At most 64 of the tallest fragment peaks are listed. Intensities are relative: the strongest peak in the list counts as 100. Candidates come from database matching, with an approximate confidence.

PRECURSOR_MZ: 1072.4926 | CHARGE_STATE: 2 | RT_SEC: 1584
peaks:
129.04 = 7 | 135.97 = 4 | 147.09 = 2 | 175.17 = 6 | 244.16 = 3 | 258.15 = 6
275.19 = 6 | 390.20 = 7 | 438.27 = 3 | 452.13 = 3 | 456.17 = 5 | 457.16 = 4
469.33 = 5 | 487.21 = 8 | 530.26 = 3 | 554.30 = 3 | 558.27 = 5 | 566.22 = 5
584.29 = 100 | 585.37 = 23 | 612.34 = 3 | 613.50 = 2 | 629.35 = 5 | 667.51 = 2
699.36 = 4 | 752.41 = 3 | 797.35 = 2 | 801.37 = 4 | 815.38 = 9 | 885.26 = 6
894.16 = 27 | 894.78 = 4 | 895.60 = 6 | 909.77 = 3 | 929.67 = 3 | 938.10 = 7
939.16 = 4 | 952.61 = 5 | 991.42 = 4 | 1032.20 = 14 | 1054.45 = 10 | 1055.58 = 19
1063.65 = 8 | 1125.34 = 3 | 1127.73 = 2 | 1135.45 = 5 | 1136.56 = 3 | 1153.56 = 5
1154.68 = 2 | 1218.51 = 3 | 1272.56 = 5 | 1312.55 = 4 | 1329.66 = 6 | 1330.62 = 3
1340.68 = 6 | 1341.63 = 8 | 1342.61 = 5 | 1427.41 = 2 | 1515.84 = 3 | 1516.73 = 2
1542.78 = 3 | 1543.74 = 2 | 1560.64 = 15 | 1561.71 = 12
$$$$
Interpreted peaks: 147.09 y1 +K | 275.19 y2 +Q | 390.20 y3 +D | 584.29 y5 +PP | 699.36 y6 +D | 991.42 y8 +YE | 1272.56 y11 +PAL | 1329.66 y12 +G | 894.16 y17 2+ | 558.27 b5 | 629.35 b6 +A | 815.38 b8 +GE | 1153.56 b12 | 1560.64 b15 +YED | 129.04 y1-H2O | 258.15 y2-NH3 | 566.22 y5-H2O | 1312.55 y12-NH3 | 612.34 b6-NH3 | 797.35 b8-H2O | 1135.45 b12-H2O | 1542.78 b15-H2O | 530.26 a5 | 1063.65 p-H2O 2+ | 135.97 Y immonium | 585.37 y5 13C | 1154.68 b12 13C | 1330.62 y12 13C | 1561.71 b15 13C
Peptide candidates:
1. NDKEAAGEGPALYEDPPDQK (confidence 99%)
Mods: none | Elemental formula: C91H138N24O36 | Error: +0.0 ppm | Share of listed intensity explained: 63% | Backbone bonds with an ion: 11 of 19 | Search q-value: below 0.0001 | Protein match: DNA repair nuclease/redox regulator APEX1 (APEX1, P27695) | Location: 33-52 | Protein's organism: Homo sapiens

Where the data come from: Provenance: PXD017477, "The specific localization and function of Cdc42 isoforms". Derived from Homo sapiens. The study asks whether the two splice isoforms of CDC42, the ubiquitous (CDC42u) and the brain isoform (CDC42b), bind different partners. GFP-tagged constitutively active forms of each isoform, and a GFP-only control, were expressed in HEK cells and pulled down with GFP-Trap beads. Co-precipitated proteins were identified by LC-MS/MS with 4 replicates per condition. Sample details: strain: HEK; material: cell lysate; extract: GFP-Trap immunoprecipitation, on-bead trypsin/LysC digest; time: 2 days after transfection. Proteolytic enzyme: trypsin. MS instrument: Orbitrap Fusion | fragmentation: HCD. Low-resolution MS/MS; allow 0.5 m/z on fragment masses.